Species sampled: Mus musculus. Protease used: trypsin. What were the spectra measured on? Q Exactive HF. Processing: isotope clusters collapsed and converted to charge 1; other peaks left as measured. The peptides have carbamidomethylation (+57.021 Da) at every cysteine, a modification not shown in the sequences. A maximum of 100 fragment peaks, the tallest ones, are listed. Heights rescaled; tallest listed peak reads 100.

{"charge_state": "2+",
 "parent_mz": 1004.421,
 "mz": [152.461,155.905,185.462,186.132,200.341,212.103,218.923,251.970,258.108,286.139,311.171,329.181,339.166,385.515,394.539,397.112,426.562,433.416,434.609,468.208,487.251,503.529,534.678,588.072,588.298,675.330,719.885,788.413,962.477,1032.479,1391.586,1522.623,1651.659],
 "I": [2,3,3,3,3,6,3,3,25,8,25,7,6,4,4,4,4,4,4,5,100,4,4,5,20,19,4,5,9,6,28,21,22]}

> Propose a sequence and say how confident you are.
  EAGVEMDDEEDLSTPNEK | 0.99

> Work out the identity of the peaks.
internal-PN at 212.103 | b3 at 258.108 | internal-GVE at 286.139 | b4-H2O at 339.166 | b5-H2O at 468.208 | y4 at 487.251 | y5 at 588.298 | y6 at 675.330 | y7 at 788.413 | y9 at 1032.479 | y12 at 1391.586 | y13 at 1522.623 | y14 at 1651.659

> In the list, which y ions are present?
y4, y5, y6, y7, y9, y12, y13 and y14.

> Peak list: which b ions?
b3.

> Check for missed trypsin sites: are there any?
Count: 0.

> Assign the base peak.
You are looking at y4 at m/z 487.251, which corresponds to the last 4 residues (PNEK), charge 1+.